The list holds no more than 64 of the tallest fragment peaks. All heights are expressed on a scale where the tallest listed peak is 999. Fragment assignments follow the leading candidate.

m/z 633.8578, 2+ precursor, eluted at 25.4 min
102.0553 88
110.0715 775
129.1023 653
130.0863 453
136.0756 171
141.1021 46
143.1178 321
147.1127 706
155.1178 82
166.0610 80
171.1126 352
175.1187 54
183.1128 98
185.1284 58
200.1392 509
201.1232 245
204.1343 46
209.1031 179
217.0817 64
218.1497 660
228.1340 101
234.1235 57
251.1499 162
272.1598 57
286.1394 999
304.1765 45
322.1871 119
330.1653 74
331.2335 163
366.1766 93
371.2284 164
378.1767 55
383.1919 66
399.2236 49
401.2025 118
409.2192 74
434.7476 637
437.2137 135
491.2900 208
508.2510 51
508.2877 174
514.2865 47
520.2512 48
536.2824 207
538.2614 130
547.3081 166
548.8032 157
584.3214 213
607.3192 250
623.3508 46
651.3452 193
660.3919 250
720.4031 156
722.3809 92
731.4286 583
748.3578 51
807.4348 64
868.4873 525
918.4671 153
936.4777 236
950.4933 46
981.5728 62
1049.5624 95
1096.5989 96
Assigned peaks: y1 (147.11), y2 (218.15), y3 (331.23), y5 (547.31), y6 (660.39), y7 (731.43), y8 (868.49), y8 2+ (434.75), y9 (981.57), y9 2+ (491.29), y10 (1096.60), y10 2+ (548.80), y11 2+ (584.32), b2 (171.11), b3 (286.14), b4 (399.22), b5 (536.28), b6 (607.32), b7 (720.40), b8 (807.43), b9 (936.48), b10 (1049.56), y1-H2O (129.10), y1-NH3 (130.09), y2-H2O (200.14), y2-NH3 (201.12), y6-NH3 2+ (322.19), b9-H2O (918.47), a2 (143.12), a4 (371.23), a5 (508.29), AL internal (185.13), HA internal (209.10), SE internal (217.08), IH internal (251.15), ALS internal (272.16), LSE internal (330.17), DIH internal (366.18), ALSE internal (401.20), HALS internal (409.22), ADIH internal (437.21), immonium E (102.06), immonium H (110.07)
Plausible peptides:
* VADIHALSEIAK | 99%
PTMs: none
Chemical formula: C56H95N15O18
Monoisotopic mass: 1265.6980 Da
Explained intensity: 88%
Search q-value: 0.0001
Measured neutral mass: 1265.701 Da

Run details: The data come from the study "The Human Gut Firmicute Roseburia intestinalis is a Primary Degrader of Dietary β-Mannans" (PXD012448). The sample was taken from Roseburia intestinalis L1-82. Experimental condition: strain: L1-82; genome: PRJNA30005; medium: YCFA with 0.5% glucose; time: mid-exponential phase. Digestion: trypsin. Data were collected with HCD fragmentation on Q Exactive.